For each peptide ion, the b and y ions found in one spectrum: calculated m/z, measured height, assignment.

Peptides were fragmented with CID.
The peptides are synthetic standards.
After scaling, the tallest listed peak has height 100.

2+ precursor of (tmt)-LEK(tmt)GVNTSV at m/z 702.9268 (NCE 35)
343.254 (11) [b1] 443.792 (9) [b4²⁺] 472.297 (20) [b2] 493.326 (39) [b5²⁺] 550.347 (100) [b6²⁺] 600.871 (50) [b7²⁺]
644.387 (48) [b8²⁺] 829.555 (8) [b3] 886.576 (5) [b4] 933.557 (23) [y7] 985.645 (11) [b5] 1062.599 (18) [y8]
1099.688 (5) [b6]

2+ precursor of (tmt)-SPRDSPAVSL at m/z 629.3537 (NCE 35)
219.134 (5) [y2] 317.202 (6) [b1] 318.202 (1) [y3] 386.711 (6) [b5²⁺] 435.238 (2) [b6²⁺] 470.756 (27) [b7²⁺]
486.292 (3) [y5] 520.290 (51) [b8²⁺] 563.806 (28) [b9²⁺] 570.356 (2) [b3] 573.324 (100) [y6] 685.383 (46) [b4]
772.415 (4) [b5] 940.505 (10) [b7] 941.505 (14) [y9] 1039.573 (11) [b8]

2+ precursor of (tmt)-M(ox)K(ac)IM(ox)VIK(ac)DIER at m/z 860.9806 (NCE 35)
304.162 (4) [y2] 377.206 (20) [b1] 417.246 (100) [y3] 453.753 (4) [b5²⁺] 510.295 (2) [b6²⁺] 531.287 (7) [y8²⁺]
532.273 (27) [y4] 547.311 (19) [b2] 587.829 (3) [y9²⁺] 595.348 (4) [b7²⁺] 652.861 (7) [b8²⁺] 660.395 (31) [b3]
672.881 (7) [y10²⁺] 702.378 (24) [y5] 709.403 (7) [b9²⁺] 773.925 (15) [b10²⁺] 807.431 (43) [b4] 815.462 (33) [y6]
906.499 (17) [b5] 914.531 (15) [y7] 1019.583 (26) [b6] 1061.566 (22) [y8] 1174.650 (14) [y9] 1189.689 (13) [b7]
1304.716 (59) [b8] 1344.755 (17) [y10] 1417.800 (4) [b9] 1546.842 (18) [b10]

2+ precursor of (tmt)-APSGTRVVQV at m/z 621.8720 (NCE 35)
246.145 (1) [y2] 301.207 (30) [b1] 400.235 (10) [b6²⁺] 449.769 (4) [b7²⁺] 485.292 (4) [b3] 499.303 (11) [b8²⁺]
542.314 (3) [b4] 563.333 (29) [b9²⁺] 600.383 (2) [y5] 643.361 (3) [b5] 758.452 (3) [y7] 845.484 (2) [y8]
898.531 (1) [b7] 942.537 (100) [y9] 997.599 (3) [b8]

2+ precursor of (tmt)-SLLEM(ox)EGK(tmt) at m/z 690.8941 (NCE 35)
317.202 (51) [b1] 355.191 (1) [y4²⁺] 376.276 (100) [y1] 419.713 (2) [y5²⁺] 430.286 (67) [b2] 433.297 (6) [y2]
476.255 (5) [y6²⁺] 532.797 (2) [y7²⁺] 543.370 (90) [b3] 562.340 (16) [y3] 672.413 (100) [b4] 709.375 (94) [y4]
819.448 (2) [b5] 838.418 (85) [y5] 948.491 (6) [b6] 951.502 (59) [y6] 1005.512 (21) [b7] 1064.586 (27) [y7]

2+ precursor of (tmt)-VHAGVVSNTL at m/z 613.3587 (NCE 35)
233.150 (4) [y2] 329.239 (7) [b1] 347.193 (16) [y3] 396.750 (22) [b6²⁺] 434.225 (4) [y4] 440.266 (15) [b7²⁺]
466.298 (12) [b2] 497.288 (38) [b8²⁺] 533.293 (20) [y5] 537.335 (6) [b3] 547.811 (100) [b9²⁺] 594.356 (7) [b4]
693.424 (33) [b5] 760.420 (3) [y8] 792.493 (59) [b6] 879.525 (12) [b7] 897.479 (3) [y9] 993.568 (4) [b8]

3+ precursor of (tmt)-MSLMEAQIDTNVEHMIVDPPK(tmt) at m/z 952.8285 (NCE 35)
376.276 (17) [y1] 473.328 (4) [y2] 561.327 (1) [b3] 570.381 (45) [y3] 685.408 (2) [y4] 692.367 (1) [b4]
784.477 (2) [y5] 804.935 (1) [y12²⁺] 821.410 (4) [b5] 862.448 (2) [y13²⁺] 892.447 (3) [b6] 897.561 (4) [y6]
914.942 (12) [b14²⁺] 918.990 (1) [y14²⁺] 980.462 (14) [b15²⁺] 1020.506 (3) [b7] 1028.601 (3) [y7] 1037.005 (17) [b16²⁺]
1086.539 (11) [b17²⁺] 1133.590 (3) [b8] 1144.052 (100) [b18²⁺] 1248.617 (5) [b9] 1349.664 (2) [b10] 1463.707 (1) [b11]
1562.776 (2) [b12] 1691.818 (3) [b13]

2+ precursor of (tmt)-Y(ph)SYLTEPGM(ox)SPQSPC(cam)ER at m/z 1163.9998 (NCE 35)
464.192 (2) [y3] 473.200 (10) [b1] 480.714 (1) [y8²⁺] 560.232 (6) [b2] 561.245 (26) [y4] 631.269 (2) [y11²⁺]
648.277 (17) [y5] 695.790 (6) [y12²⁺] 723.295 (19) [b3] 776.336 (3) [y6] 836.379 (30) [b4] 873.388 (40) [y7]
937.427 (5) [b5] 960.420 (21) [y8] 1066.470 (100) [b6] 1107.456 (26) [y9] 1220.544 (6) [b8] 1261.530 (73) [y11]
1367.579 (8) [b9] 1390.573 (10) [y12] 1454.611 (2) [b10] 1491.620 (9) [y13] 1551.664 (2) [b11] 1604.704 (3) [y14]
1679.723 (3) [b12] 1766.755 (1) [b13] 1767.768 (4) [y15]

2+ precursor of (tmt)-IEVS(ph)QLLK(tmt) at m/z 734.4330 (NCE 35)
343.254 (29) [b1] 376.276 (100) [y1] 449.254 (6) [y5²⁺] 472.297 (69) [b2] 489.360 (58) [y2] 498.788 (5) [y6²⁺]
563.310 (8) [y7²⁺] 571.365 (61) [b3] 602.444 (29) [y3] 866.422 (6) [b5] 897.501 (16) [y5] 979.506 (27) [b6]
996.569 (9) [y6] 1092.590 (46) [b7] 1125.612 (6) [y7]

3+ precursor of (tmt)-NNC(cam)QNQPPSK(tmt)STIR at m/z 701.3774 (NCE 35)
288.203 (4) [y2] 344.213 (17) [b1] 389.251 (4) [y3] 417.274 (5) [y5²⁺] 458.256 (17) [b2] 460.790 (8) [y6²⁺]
476.283 (7) [y4] 509.316 (13) [y7²⁺] 557.843 (100) [y8²⁺] 618.287 (20) [b3] 621.872 (21) [y9²⁺] 678.893 (59) [y10²⁺]
742.923 (5) [y11²⁺] 746.345 (18) [b4] 813.925 (9) [b10²⁺] 822.938 (17) [y12²⁺] 833.541 (7) [y5] 860.388 (28) [b5]
879.960 (72) [y13²⁺] 907.965 (18) [b12²⁺] 920.573 (11) [y6] 964.507 (51) [b13²⁺] 988.447 (45) [b6] 1017.625 (24) [y7]
1085.500 (3) [b7] 1114.678 (49) [y8] 1242.737 (5) [y9] 1356.780 (1) [y10]

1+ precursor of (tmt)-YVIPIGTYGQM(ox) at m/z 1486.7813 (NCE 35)
492.302 (31) [b2] 514.197 (5) [y4] 605.386 (90) [b3] 672.266 (5) [y6] 702.439 (7) [b4] 785.350 (1) [y7]
815.523 (50) [b5] 872.544 (14) [b6] 882.403 (100) [y8] 973.592 (26) [b7] 995.487 (19) [y9] 1094.555 (3) [y10]
1136.655 (40) [b8] 1193.677 (20) [b9] 1321.735 (76) [b10]

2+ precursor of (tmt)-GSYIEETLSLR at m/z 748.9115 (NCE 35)
287.192 (10) [b1] 288.203 (4) [y2] 374.224 (18) [b2] 375.235 (6) [y3] 488.319 (12) [y4] 537.287 (47) [b3]
562.303 (1) [y9²⁺] 589.367 (97) [y5] 605.819 (9) [y10²⁺] 650.371 (58) [b4] 718.409 (79) [y6] 779.414 (95) [b5]
847.452 (28) [y7] 908.456 (100) [b6] 960.536 (26) [y8] 1009.504 (41) [b7] 1122.588 (20) [b8] 1123.599 (25) [y9]
1209.620 (25) [b9] 1210.631 (27) [y10] 1322.704 (17) [b10]

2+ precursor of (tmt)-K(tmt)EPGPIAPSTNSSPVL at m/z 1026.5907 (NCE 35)
328.223 (4) [y3] 415.255 (2) [y4] 587.428 (15) [b1] 624.889 (1) [b8²⁺] 668.405 (4) [b9²⁺] 716.471 (44) [b2]
717.378 (14) [y7] 718.929 (6) [b10²⁺] 775.951 (25) [b11²⁺] 813.523 (2) [b3] 819.467 (26) [b12²⁺] 862.983 (80) [b13²⁺]
870.545 (10) [b4] 901.463 (35) [y9] 911.509 (7) [b14²⁺] 961.043 (83) [b15²⁺] 967.598 (2) [b5] 972.500 (20) [y10]
1080.682 (44) [b6] 1151.719 (100) [b7] 1182.636 (4) [y12] 1248.772 (1) [b8] 1335.804 (6) [b9] 1336.711 (21) [y14]
1436.851 (4) [b10] 1465.753 (2) [y15] 1550.894 (4) [b11] 1637.926 (4) [b12] 1724.958 (12) [b13]

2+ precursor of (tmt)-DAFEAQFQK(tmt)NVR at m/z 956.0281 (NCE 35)
345.197 (8) [b1] 388.230 (4) [y3] 416.234 (6) [b2] 563.303 (8) [b3] 610.359 (10) [y8²⁺] 674.880 (2) [y9²⁺]
692.345 (18) [b4] 745.488 (5) [y4] 748.415 (3) [y10²⁺] 762.417 (3) [b9²⁺] 763.382 (9) [b5] 783.933 (100) [y11²⁺]
819.438 (7) [b10²⁺] 868.972 (11) [b11²⁺] 873.547 (6) [y5] 891.441 (9) [b6] 1020.615 (11) [y6] 1038.509 (4) [b7]
1148.674 (9) [y7] 1166.568 (3) [b8] 1219.711 (22) [y8] 1348.753 (9) [y9] 1495.822 (6) [y10] 1523.826 (2) [b9]
1566.859 (9) [y11] 1637.869 (2) [b10] 1736.937 (6) [b11]